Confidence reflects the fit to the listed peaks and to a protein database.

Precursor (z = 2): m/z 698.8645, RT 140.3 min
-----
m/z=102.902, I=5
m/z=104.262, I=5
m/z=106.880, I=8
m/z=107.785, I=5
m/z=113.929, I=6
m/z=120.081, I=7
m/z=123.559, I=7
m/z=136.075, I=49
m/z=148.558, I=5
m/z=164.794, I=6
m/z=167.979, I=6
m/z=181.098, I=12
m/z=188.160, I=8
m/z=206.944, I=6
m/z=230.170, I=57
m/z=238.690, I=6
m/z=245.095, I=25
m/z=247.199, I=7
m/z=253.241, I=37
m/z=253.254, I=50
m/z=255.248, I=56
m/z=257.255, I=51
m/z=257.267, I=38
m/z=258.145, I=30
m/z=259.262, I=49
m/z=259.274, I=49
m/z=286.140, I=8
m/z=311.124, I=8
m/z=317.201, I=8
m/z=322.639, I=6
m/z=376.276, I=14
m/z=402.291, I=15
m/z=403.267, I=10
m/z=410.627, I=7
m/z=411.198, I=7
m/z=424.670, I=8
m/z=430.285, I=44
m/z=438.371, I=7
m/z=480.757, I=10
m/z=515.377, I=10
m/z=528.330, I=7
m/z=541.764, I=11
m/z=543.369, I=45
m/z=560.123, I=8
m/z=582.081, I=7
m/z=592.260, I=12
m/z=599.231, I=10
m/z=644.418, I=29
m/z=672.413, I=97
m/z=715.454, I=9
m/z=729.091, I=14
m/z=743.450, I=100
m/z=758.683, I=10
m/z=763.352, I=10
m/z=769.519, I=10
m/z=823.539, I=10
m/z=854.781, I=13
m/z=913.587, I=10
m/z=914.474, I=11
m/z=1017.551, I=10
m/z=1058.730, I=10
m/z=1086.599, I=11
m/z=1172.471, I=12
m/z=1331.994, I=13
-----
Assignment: (tmt)-SLIEAPM(ox)VYE (very high)
PTMs: a TMT 6/10/11-plex tag on the N-terminus and oxidation on M7
Precursor mass error: -1.0 ppm
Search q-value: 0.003
Protein: Nucleoside diphosphate kinase (MGAL_10B040864, A0A8B6EKU7)
Location: 157-166
Termini: one end was not made by the enzyme
Labelled peaks: 136.075 [imm Y]; 230.170 [tag ion]; 311.124 [y2]; 317.201 [b1]; 402.291 [a2]; 430.285 [b2]; 515.377 [a3]; 543.369 [b3]; 644.418 [a4]; 672.413 [b4]; 715.454 [a5]; 743.450 [b5]; 1086.599 [b8]

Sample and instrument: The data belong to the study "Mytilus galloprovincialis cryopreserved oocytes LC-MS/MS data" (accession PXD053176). The biological source of the sample is Mytilus galloprovincialis. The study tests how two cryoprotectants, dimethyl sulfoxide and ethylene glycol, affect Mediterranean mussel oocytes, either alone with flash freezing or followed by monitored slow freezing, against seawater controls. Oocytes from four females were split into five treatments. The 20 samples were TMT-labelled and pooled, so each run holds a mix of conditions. Sample conditions: material: oocytes; multiplexed conditions: seawater control, DMSO 1.5 M, ethylene glycol 1.5 M, each cryoprotectant with flash freezing or monitored slow freezing; fraction: 3. The protease used was trypsin. The instrument was LTQ Orbitrap Elite.